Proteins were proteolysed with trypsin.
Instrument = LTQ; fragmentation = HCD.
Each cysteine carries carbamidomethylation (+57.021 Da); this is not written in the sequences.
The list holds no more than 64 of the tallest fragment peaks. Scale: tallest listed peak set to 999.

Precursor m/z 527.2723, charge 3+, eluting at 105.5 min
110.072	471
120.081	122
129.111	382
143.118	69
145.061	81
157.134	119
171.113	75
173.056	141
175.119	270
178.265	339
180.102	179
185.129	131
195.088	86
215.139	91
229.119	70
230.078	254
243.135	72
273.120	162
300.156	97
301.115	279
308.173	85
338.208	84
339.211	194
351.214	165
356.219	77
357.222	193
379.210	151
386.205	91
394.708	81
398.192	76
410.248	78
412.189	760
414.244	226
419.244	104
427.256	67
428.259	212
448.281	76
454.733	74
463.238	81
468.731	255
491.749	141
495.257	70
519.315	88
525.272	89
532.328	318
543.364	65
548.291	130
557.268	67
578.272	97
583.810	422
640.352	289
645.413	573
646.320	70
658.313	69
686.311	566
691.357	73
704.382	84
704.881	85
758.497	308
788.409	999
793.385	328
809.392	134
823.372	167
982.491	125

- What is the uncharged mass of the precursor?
  1578.795 Da, obtained as 3 × (m/z − 1.00728).

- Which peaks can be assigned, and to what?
  175.119 y1 +R
578.272 y6
691.357 y7 +L
788.409 y8 +P
394.708 y8++
463.238 y9++ +H
982.491 y10 +G
491.749 y10++
548.291 y11++ +L
583.810 y12++ +A
640.352 y13++ +I
704.382 y15++ +GA
173.056 b2 +N(deam)G
230.078 b3 +G
301.115 b4 +A
145.061 a2
273.120 a4
308.173 internal LGH
379.210 internal ALGH
110.072 imm H
704.881 y15++ isotope

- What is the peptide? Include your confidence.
  N(deam)GGAIALGHPLGMSGAR
Estimated probability: 95%

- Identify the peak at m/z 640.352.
  The ion y13++ gives the peak at m/z 640.352; it corresponds to the last 13 residues (IALGHPLGMSGAR), charge 2+.

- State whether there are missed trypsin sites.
  No missed cleavages.